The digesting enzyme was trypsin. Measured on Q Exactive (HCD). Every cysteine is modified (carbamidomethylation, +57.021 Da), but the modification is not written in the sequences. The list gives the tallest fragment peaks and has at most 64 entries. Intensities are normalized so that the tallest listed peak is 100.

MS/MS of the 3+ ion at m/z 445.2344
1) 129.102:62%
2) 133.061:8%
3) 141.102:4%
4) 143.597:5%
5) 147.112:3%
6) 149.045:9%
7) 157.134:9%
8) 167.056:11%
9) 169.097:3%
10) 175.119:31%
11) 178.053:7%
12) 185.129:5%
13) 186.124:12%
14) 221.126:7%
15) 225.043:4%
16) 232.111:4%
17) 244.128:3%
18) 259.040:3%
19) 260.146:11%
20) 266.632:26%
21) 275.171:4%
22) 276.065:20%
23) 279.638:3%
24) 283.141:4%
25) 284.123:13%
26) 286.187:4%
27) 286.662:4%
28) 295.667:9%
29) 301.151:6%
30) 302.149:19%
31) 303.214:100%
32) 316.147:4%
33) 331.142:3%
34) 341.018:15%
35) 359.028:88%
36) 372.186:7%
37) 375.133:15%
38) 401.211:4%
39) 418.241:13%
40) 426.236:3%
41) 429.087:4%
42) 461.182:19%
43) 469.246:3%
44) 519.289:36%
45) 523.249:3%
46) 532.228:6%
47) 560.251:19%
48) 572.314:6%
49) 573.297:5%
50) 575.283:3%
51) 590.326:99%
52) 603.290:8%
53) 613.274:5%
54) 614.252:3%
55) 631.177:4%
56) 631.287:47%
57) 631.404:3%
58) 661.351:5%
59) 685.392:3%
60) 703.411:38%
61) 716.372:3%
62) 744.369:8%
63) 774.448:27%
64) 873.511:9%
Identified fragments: 143.597 is y2-NH3++ | 157.134 is int AI-CO | 169.097 is b2-NH3 | 175.119 is y1 | 185.129 is int AI | 186.124 is b2 | 244.128 is int KD | 260.146 is y4++ | 276.065 is int DC | 283.141 is b3-H2O | 284.123 is b3-NH3 | 286.187 is y2-NH3 | 286.662 is y5-H2O++ | 295.667 is y5++ | 301.151 is b3 | 303.214 is y2 | 316.147 is b6++ | 331.142 is int CVA | 375.133 is int DCV | 401.211 is y3-NH3 | 418.241 is y3 | 461.182 is b4 | 519.289 is y4 | 560.251 is b5 | 572.314 is y5-H2O | 573.297 is y5-NH3 | 590.326 is y5 | 603.290 is a6 | 613.274 is b6-H2O | 631.287 is b6 | 703.411 is y6 | 716.372 is a7 | 744.369 is b7 | 774.448 is y7 | 873.511 is y8
Candidates:
* GKDCVAIATDKR (prob. 0.99)
Elemental formula: C54H96N18O19S
Backbone bonds with an ion: 10 of 11
Neutral mass: 1332.681 Da
Order not shown by the fragments: G1-K2